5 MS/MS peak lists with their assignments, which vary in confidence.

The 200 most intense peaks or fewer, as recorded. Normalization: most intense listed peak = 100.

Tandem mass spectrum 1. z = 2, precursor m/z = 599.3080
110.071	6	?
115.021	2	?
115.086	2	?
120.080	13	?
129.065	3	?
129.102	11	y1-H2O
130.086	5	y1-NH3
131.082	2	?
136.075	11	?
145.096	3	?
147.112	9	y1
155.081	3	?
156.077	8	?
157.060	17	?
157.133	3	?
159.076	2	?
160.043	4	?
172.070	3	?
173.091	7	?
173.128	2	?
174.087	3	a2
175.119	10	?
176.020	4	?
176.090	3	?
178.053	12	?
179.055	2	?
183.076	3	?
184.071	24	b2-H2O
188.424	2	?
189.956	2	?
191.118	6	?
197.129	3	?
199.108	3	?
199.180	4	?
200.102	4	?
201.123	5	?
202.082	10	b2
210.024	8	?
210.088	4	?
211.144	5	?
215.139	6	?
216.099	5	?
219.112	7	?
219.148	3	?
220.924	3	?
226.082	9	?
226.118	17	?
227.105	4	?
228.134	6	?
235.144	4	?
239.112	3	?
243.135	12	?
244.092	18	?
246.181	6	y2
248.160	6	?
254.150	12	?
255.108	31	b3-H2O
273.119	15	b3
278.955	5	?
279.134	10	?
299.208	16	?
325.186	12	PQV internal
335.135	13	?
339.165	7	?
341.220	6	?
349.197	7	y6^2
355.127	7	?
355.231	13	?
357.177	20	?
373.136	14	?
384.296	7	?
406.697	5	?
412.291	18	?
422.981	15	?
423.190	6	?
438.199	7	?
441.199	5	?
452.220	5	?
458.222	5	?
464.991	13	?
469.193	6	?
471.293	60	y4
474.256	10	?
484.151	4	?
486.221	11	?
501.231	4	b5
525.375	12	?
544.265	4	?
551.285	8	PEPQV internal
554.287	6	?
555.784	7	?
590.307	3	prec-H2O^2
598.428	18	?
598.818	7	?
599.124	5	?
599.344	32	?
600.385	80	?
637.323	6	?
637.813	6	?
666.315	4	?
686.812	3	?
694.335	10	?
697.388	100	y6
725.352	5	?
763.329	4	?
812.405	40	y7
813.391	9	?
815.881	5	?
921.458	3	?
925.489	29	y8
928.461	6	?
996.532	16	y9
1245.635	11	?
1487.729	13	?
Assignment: (cam)-GSALDPEPQVK 65%

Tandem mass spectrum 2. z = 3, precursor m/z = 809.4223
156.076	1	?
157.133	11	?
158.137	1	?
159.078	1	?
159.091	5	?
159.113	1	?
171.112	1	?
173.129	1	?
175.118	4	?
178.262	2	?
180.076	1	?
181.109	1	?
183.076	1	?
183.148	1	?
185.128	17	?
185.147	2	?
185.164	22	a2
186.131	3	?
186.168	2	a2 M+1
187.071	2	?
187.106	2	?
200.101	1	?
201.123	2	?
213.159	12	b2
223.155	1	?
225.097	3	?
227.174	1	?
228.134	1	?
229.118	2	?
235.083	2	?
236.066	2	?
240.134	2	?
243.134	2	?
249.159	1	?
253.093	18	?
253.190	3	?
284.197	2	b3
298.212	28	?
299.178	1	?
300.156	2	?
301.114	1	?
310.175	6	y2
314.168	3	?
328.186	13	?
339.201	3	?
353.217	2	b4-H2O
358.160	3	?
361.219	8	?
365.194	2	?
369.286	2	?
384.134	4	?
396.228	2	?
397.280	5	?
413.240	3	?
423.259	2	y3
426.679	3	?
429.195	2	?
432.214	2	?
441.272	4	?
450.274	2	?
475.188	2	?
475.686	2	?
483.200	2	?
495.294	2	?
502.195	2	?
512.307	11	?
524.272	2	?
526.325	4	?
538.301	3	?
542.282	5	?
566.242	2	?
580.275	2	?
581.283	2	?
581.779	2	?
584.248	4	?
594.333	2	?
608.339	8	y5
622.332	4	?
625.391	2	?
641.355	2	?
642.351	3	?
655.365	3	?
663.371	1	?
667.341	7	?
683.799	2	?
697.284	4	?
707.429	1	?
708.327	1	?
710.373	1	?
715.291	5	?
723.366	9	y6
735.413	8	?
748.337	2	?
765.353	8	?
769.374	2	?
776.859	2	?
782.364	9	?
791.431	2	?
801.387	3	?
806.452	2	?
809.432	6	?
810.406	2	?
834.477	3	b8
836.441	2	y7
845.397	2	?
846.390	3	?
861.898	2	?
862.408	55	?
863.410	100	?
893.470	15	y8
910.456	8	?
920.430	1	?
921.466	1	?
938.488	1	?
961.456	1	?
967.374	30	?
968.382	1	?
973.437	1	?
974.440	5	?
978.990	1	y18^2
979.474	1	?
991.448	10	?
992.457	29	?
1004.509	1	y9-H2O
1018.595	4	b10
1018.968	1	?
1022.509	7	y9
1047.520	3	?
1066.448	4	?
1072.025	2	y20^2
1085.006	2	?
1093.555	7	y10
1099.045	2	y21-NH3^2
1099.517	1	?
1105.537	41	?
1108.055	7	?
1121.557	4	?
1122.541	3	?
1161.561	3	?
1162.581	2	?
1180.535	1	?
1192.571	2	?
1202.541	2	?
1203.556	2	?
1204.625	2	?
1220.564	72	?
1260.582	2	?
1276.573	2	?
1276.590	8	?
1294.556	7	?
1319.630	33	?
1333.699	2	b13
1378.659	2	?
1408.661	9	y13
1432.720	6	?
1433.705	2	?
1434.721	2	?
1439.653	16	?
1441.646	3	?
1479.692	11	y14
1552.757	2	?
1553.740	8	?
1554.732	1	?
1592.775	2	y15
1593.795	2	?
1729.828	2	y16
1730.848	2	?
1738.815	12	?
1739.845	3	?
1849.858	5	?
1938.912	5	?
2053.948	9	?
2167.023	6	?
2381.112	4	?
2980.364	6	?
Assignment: LVASVVQHIAGEEAEGIDGQIYK 90%
Precursor error: -1.6 ppm

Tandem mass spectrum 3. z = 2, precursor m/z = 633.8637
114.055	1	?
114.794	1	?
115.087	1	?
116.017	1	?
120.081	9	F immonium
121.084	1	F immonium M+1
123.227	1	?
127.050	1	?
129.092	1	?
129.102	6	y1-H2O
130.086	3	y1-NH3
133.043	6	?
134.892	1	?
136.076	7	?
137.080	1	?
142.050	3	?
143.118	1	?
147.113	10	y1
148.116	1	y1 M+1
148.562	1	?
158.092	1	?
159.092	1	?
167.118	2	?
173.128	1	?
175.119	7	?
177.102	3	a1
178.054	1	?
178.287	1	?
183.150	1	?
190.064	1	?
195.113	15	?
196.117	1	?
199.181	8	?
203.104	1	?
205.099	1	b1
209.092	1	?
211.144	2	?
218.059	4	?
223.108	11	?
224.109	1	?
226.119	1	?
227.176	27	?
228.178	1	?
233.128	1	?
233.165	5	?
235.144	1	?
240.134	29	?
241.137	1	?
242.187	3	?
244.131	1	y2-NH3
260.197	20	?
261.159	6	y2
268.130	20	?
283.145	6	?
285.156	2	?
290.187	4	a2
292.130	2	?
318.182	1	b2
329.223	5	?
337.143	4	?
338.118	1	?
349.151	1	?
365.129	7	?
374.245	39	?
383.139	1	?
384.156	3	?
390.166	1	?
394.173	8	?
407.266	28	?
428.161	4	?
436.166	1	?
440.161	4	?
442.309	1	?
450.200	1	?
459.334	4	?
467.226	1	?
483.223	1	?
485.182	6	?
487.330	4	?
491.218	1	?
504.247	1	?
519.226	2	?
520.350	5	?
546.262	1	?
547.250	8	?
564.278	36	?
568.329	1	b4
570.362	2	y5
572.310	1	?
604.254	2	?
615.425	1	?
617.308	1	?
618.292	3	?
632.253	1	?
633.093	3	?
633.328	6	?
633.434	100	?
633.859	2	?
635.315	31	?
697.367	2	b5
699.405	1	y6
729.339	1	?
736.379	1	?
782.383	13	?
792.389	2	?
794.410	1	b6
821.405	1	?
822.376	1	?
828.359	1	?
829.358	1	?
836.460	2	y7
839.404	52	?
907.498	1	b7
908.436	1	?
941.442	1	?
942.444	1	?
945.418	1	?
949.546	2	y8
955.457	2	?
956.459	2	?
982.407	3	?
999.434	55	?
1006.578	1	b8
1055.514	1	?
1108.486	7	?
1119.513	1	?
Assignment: (cam)-FLLHEPIVNK 25%

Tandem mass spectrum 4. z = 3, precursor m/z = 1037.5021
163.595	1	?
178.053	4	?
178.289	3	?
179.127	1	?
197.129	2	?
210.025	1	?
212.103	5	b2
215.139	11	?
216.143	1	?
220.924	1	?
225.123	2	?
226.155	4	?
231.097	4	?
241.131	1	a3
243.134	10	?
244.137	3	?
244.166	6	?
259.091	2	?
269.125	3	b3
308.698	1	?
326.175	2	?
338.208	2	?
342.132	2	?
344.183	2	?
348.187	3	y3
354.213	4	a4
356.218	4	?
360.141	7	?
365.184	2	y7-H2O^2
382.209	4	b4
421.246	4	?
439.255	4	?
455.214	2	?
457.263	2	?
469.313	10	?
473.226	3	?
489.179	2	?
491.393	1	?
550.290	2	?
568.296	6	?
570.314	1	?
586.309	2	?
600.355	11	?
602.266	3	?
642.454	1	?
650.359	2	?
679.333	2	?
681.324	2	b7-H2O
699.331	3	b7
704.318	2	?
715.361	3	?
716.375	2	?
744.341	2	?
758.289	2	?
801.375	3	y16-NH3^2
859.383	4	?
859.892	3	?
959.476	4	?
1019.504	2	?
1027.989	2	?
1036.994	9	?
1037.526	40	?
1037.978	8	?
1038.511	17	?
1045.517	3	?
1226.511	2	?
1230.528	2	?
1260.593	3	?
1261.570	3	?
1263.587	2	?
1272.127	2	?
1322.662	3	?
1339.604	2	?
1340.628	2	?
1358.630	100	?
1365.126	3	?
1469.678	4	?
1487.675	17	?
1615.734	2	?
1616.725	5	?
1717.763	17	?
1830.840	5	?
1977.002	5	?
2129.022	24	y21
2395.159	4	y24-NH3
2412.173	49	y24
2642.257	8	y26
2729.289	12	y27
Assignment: (cam)-GPGLSTEPSVPDAQVSTRPSQSAGNADVNSK 30%

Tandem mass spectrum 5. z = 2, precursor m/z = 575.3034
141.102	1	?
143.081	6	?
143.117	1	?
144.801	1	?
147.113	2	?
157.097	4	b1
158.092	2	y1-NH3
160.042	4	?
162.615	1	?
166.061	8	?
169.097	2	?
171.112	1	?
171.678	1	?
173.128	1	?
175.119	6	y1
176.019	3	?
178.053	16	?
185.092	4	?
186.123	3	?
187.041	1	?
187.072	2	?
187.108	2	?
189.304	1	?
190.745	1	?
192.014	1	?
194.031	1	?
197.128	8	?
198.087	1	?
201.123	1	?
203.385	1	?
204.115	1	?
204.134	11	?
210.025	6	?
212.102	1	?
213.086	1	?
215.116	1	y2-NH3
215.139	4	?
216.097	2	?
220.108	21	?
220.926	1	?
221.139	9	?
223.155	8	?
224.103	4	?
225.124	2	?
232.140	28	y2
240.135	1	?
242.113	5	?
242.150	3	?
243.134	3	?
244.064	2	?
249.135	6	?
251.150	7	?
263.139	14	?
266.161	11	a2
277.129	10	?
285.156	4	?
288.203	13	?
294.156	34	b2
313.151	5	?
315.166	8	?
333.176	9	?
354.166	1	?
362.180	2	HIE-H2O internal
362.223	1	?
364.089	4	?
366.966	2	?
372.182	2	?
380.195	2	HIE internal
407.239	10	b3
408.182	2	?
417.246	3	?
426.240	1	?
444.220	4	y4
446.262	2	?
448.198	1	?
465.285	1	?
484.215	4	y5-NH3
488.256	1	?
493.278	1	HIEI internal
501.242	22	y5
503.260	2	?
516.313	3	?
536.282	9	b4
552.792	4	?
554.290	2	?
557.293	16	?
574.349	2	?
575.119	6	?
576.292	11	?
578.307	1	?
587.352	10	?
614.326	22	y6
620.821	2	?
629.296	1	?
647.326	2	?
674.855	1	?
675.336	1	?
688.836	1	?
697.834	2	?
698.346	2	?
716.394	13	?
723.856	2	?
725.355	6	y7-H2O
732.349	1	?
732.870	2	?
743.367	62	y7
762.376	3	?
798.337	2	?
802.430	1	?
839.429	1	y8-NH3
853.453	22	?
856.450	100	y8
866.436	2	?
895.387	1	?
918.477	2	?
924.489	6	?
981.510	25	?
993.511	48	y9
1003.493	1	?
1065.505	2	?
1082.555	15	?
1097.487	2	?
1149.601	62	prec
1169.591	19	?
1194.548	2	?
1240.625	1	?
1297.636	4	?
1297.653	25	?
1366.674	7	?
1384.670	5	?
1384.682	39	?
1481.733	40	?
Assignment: (cam)-VHIEIGPDGR 85%
Precursor error: -1.4 ppm

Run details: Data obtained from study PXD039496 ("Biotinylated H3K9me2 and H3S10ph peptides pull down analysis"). Organism of origin: Mus musculus. The proteins were cleaved with trypsin. Mass spectrometer: Orbitrap Fusion Lumos. Multiply charged fragments may be listed at their singly charged m/z, since the data were charge-deconvoluted.